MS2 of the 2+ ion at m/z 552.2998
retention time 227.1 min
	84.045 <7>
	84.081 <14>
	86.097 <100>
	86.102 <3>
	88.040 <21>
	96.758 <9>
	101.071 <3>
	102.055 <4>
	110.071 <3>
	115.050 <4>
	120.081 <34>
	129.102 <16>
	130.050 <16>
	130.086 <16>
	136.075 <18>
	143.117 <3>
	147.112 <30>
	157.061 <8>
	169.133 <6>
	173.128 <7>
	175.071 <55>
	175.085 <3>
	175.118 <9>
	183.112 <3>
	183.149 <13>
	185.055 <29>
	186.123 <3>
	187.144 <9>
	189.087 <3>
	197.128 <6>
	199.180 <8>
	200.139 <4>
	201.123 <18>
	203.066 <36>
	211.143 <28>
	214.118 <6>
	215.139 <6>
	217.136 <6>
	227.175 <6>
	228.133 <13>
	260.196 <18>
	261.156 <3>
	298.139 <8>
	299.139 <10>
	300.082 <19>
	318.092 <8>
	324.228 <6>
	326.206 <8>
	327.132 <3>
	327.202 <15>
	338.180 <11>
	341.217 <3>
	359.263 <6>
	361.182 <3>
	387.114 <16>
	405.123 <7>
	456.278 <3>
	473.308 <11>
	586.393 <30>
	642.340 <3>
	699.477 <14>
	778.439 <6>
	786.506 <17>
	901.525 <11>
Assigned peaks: 86.097 is Imm-L/I, 175.071 is a2, 203.066 is b2, 147.112 is y1, 586.393 is y5, 185.055 is b2-H2O, 88.040 is a1, 300.082 is b3-H2O, 260.196 is y2, 201.123 is internal-SI, 786.506 is y7, 387.114 is b4-H2O, 130.086 is y1-NH3, 129.102 is y1-H2O, 327.202 is internal-LNV, 699.477 is y6, 84.081 is Imm-K-NH3, 228.133 is internal-LN, 901.525 is y8, 473.308 is y4, 318.092 is b3, 199.180 is internal-IL-CO, 405.123 is b4, 173.128 is internal-SI-CO, 227.175 is internal-IL, 359.263 is y3, 214.118 is internal-NV, 200.139 is internal-LN-CO, 456.278 is y4-NH3, 341.217 is internal-ILN, 183.112 is internal-SI-H2O, 186.123 is internal-NV-CO
Assignment: DSDSILNVIK (prob. 0.99)
Formula: C47H82N12O18; Theoretical neutral mass: 1102.5870 Da; Error: -1.8 ppm; Explained intensity: 68%; Observed mass: 1102.585 Da; Residues the ladder does not order: D1-S2

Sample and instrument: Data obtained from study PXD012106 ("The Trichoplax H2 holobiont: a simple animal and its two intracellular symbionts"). The specimen is from Trichoplax sp. H2. Sample details: material: whole animals. The digest was prepared with trypsin. Mass spectrometer Q Exactive, fragmentation HCD.